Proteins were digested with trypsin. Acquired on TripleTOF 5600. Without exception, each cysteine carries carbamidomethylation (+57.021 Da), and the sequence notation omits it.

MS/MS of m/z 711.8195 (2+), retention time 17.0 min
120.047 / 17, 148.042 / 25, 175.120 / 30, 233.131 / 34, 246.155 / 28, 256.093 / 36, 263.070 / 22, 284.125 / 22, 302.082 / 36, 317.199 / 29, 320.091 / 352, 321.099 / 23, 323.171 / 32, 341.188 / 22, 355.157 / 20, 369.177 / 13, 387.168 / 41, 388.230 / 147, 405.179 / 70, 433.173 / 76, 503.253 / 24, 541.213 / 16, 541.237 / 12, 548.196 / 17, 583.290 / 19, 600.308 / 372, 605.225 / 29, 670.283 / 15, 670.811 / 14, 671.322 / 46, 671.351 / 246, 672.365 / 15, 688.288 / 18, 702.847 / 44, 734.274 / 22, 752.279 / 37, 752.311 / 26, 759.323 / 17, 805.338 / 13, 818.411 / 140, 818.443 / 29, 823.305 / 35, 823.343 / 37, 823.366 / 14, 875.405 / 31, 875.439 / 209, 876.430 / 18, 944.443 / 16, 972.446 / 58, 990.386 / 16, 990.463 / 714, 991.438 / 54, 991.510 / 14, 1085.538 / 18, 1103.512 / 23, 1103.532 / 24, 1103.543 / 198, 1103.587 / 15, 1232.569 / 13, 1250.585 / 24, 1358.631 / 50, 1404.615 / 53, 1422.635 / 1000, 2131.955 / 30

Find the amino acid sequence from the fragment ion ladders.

Neutral mass 1421.624 Da (precursor m/z 711.8195, 2+).

For the y series, read from the C-terminus and start from water plus a proton (19.018):
y1 175.120: +156.102 = R
y2 246.155: +71.035 = A
y3 317.199: +71.044 = A
y4 388.230: +71.031 = A
y5 503.253: +115.023 = D
y6 600.308: +97.055 = P
y7 671.351: +71.043 = A
y8 818.411: +147.060 = F
y9 875.439: +57.028 = G
y10 990.463: +115.024 = possibly D
y11 1103.543: +113.080 = L/I
y12 1250.585: +147.042 = M(+15.99)
Last y ion to MH+: 172.05 = tentatively D + G, order unknown

Series: b; read from: N-terminus; start: a proton (1.007):
b 320.091: +319.084 = residues not identified by this step
b 433.173: +113.082 = L/I
b 548.196: +115.023 = possibly D
b 605.225: +57.029 = G
b 752.279: +147.054 = F

Reading, N- to C-terminus: [gap 172.05]M(ox)L[gap 115.023]GFAPDAAAR (unresolved stretches are given as masses). L is written for L/I.

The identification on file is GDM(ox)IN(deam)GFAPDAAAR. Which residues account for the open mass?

GD weighs 172.048, for the gap of 172.05.
N(deam) weighs 115.027, for the gap of 115.023.
Total: 1421.625 Da calculated, 1421.624 Da from the precursor.

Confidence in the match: high
Fragment matches: 175.120 -> y1, 246.155 -> y2, 256.093 -> b3-CH4SO, 263.070 -> int DM(ox), 284.125 -> int APD, 302.082 -> b3-H2O, 317.199 -> y3, 320.091 -> b3, 321.099 -> b3 M+1, 355.157 -> int APDA, 369.177 -> b4-CH4SO, 388.230 -> y4, 405.179 -> a4, 433.173 -> b4, 503.253 -> y5, 548.196 -> b5, 583.290 -> y6-NH3, 600.308 -> y6, 605.225 -> b6, 671.351 -> y7, 672.365 -> y7 M+1, 688.288 -> b7-CH4SO, 734.274 -> b7-H2O, 752.279 -> b7, 759.323 -> b8-CH4SO, 805.338 -> b8-H2O, 818.411 -> y8, 823.343 -> b8, 875.439 -> y9, 876.430 -> y9 M+1, 972.446 -> y10-H2O, 990.463 -> y10, 1085.538 -> y11-H2O, 1103.543 -> y11, 1232.569 -> y12-H2O, 1250.585 -> y12, 1422.635 -> p